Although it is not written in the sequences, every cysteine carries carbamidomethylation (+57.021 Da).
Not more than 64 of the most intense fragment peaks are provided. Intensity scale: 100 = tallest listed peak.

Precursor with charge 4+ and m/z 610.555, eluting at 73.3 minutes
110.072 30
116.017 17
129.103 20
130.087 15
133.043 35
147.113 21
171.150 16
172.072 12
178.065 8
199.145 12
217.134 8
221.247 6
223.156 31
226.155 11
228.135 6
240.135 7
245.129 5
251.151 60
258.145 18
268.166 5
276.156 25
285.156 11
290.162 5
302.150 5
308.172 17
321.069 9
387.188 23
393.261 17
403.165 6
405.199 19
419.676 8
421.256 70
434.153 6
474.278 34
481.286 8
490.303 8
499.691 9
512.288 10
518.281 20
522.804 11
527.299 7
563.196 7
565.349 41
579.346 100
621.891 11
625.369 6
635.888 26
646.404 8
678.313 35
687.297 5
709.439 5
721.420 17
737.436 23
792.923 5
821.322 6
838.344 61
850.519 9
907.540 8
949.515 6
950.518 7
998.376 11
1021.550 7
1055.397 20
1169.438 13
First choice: HLGIPKPFGPIINGCCCLEEK (99%)
PTMs: only the fixed ones | Molecular formula: C107H171N29O30S3 | Theoretical neutral mass: 2438.1909 Da | Explained intensity: 82% | Bond coverage: 16 of 20 | From protein: Protein-arginine deiminase type-3 (PADI3, Q9ULW8) | Location: 596-616 | Observed mass: 2438.191 Da | Order not fixed by the main ion series: H1-L2, P5-K6, P7-G9
Peaks accounted for:
- imm. H, 110.072
- y(1)-18, 129.103
- y(1)-17, 130.087
- imm. C(cam), 133.043
- y(1), 147.113
- internal NG, 172.072
- internal PF-28, 217.134
- a(2), 223.156
- internal PK, 226.155
- internal IN, 228.135
- internal PF, 245.129
- b(2), 251.151
- y(2)-18, 258.145
- internal GIP, 268.166
- y(2), 276.156
- internal ING, 285.156
- b(3)-18, 290.162
- internal PFG, 302.150
- b(3), 308.172
- internal CC, 321.069
- y(3)-18, 387.188
- a(4), 393.261
- internal CLE, 403.165
- y(3), 405.199
- y(6)^2, 419.676
- b(4), 421.256
- internal CCL, 434.153
- b(9)^2, 474.278
- b(14)^3, 481.286
- y(7)^2, 499.691
- internal PFGPI, 512.288
- y(4), 518.281
- b(10)^2, 522.804
- internal PKPFG, 527.299
- internal CCLE, 563.196
- b(11)^2, 579.346
- internal PFGPII, 625.369
- b(12)^2, 635.888
- b(6), 646.404
- y(5), 678.313
- b(14)^2, 721.420
- b(15)-17^2, 792.923
- y(6)-17, 821.322
- y(6), 838.344
- y(7), 998.376
- y(8), 1055.397
- y(9), 1169.438

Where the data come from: The sample derives from Homo sapiens. Sample details: material: bladder tissue; method: LC-MS/MS, Q Exactive HF. Proteins were proteolysed with trypsin. Fragment ions were generated by HCD.